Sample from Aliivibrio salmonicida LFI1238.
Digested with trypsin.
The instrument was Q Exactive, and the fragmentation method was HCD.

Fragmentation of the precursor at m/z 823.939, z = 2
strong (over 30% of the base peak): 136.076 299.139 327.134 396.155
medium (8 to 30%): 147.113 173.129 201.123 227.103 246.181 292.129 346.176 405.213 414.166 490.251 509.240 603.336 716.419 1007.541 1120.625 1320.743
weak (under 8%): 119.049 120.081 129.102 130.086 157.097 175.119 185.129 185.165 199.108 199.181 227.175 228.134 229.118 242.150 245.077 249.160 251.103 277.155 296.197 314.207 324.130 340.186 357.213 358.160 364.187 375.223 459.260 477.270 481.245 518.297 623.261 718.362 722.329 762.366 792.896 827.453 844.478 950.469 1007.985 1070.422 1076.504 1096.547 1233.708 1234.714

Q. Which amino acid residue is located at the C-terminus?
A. K, that is, lysine.

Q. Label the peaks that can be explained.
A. 129.10 y1-H2O+ | 130.09 y1-NH3+ | 136.08 imm Y | 147.11 y1+ | 173.13 internal SI-CO | 199.18 internal II-CO | 201.12 internal SI | 227.18 internal II | 229.12 internal ID | 242.15 internal QL | 245.08 internal DE | 246.18 y2+ | 249.16 internal IY-CO | 251.10 internal YS | 277.16 internal IY | 292.13 internal YQ | 296.20 internal SII-H2O | 299.14 a2+ | 314.21 internal SII | 327.13 b2+ | 346.18 internal YSI-H2O | 357.21 y3-H2O+ | 358.16 internal IDE | 364.19 internal YSI | 375.22 y3+ | 396.16 b3-H2O+ | 405.21 internal IYQ | 414.17 b3+ | 477.27 internal YSII | 490.25 y4+ | 509.24 b4-H2O+ | 518.30 internal IIYQ | 603.34 y5+ | 716.42 y6+ | 827.45 y7-NH3+ | 844.48 y7+ | 1007.54 y8+ | 1120.63 y9+ | 1233.71 y10+ | 1234.71 y10+ isotope | 1320.74 y11+

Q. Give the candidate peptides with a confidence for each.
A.
  YYSIIYQLIDEVK	99%

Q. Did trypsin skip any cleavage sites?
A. No missed sites.

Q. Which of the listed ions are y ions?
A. y1, y2, y3, y4, y5, y6, y7, y8, y9, y10 and y11.